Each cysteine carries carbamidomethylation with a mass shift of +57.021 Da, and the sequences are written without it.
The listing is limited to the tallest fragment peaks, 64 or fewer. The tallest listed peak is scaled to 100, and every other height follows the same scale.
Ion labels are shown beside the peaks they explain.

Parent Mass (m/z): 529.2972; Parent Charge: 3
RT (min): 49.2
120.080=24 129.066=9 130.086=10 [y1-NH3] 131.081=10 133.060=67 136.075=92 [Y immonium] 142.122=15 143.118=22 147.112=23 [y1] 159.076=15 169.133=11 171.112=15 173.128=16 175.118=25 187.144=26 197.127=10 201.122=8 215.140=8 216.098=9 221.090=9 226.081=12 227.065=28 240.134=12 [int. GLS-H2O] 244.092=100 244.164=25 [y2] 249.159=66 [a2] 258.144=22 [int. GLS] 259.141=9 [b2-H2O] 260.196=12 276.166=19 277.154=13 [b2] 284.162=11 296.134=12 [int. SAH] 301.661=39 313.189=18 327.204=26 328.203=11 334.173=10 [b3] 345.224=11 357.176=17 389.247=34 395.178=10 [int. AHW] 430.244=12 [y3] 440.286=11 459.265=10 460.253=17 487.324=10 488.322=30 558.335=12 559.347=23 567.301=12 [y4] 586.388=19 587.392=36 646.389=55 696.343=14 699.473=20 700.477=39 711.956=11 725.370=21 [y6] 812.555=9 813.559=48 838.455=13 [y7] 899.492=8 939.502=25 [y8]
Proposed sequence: IYGLSLTLSAHWPK
Estimated confidence: 99%
Next best: none in contention
Chemical formula: C76H116N18O19
Calculated mass: 1584.8664 Da
Error: +2.1 ppm
Taxon: Mus musculus
Further peaks fit a co-eluting peptide: DQLIVNLLK/2 at m/z 528.33, with b2 244.092, y2 260.196, b3 357.176, y4 487.324, y5 586.388, y6 699.473, y7 812.555

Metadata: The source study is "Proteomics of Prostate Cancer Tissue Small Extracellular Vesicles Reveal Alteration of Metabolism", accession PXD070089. Species: Mus musculus. Conditions of this sample: material: prostate tissue small extracellular vesicles; extract: ultracentrifugation with iodixanol density cushion. Protease used: trypsin. The instrument was Q Exactive HF, and the fragmentation method was HCD.